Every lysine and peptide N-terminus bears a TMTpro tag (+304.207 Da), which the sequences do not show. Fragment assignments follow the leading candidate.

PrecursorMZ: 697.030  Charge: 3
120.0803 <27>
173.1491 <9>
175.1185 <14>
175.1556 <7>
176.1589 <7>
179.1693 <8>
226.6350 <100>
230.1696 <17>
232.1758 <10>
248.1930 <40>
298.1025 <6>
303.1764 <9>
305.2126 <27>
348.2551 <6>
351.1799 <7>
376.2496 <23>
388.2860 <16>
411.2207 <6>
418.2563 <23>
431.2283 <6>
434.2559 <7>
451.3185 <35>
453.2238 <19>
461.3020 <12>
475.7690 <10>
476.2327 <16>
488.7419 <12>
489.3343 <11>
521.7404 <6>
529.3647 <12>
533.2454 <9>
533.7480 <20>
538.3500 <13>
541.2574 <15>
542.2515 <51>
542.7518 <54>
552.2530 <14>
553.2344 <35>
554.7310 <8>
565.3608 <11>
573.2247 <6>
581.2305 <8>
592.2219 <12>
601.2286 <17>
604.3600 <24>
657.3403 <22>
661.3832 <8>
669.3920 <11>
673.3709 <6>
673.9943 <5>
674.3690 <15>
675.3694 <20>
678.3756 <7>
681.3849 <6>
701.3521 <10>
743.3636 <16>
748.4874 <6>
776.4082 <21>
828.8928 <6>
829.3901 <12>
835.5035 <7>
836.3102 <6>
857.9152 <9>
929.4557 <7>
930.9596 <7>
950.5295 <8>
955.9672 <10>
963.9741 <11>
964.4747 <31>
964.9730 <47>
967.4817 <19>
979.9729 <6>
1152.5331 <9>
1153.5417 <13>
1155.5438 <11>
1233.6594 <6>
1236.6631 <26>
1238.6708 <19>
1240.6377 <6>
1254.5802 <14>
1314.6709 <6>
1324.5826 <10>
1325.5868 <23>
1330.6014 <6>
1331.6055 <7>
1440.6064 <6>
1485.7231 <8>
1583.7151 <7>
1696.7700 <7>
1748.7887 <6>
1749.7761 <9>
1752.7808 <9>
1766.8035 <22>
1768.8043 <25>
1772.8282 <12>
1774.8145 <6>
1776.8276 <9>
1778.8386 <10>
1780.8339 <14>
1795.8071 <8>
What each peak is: imm. F (120.0803), cleaved tag (305.2126), a1 (348.2551), b1 (376.2496), y4^2 (418.2563), y1 (451.3185), y5^2 (475.7690), b2 (489.3343), y2 (565.3608), b3 (604.3600), y8^2 (657.3403), b4 (661.3832), y10^2 (743.3636), b5 (776.4082), y4 (835.5035), y5 (950.5295), b9 (1254.5802), y10 (1485.7231), y11-NH3 (1583.7151)
Proposed peptides:
1) ALDGDFSEDNRNK (secure)
Intensity explained: 21%
Cleavages seen: 9 of 12
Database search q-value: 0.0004
Protein match: Talin-2 (Tln2, Q71LX4)
Position in protein: 1548-1560
Species: Mus musculus
Observed mass: 2088.068 Da
Order taken from the database: F6-E8, N10-R11

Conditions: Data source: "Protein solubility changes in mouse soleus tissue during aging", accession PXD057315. Sample species: Mus musculus. The study examines how protein solubility changes in mouse soleus muscle during aging, profiling soluble and insoluble (insolubilome) protein fractions. Samples were multiplexed with 18-plex TMT, so each run holds a mix of conditions; the runs are basic pH reverse phase fractions of one TMT mix. Tissue fractions run on short gels, in-gel trypsin digestion, 18-plex TMT labelling, basic pH reverse phase fractionation, nano C18 LC-MS/MS (90 min gradient) on Orbitrap Exploris 480, data-dependent HCD. Recorded for this sample: run type: fraction series; material: soleus muscle; fraction: 54. Proteolytic enzyme: trypsin. Tandem mass spectra were obtained on Orbitrap Exploris 480 by means of HCD fragmentation.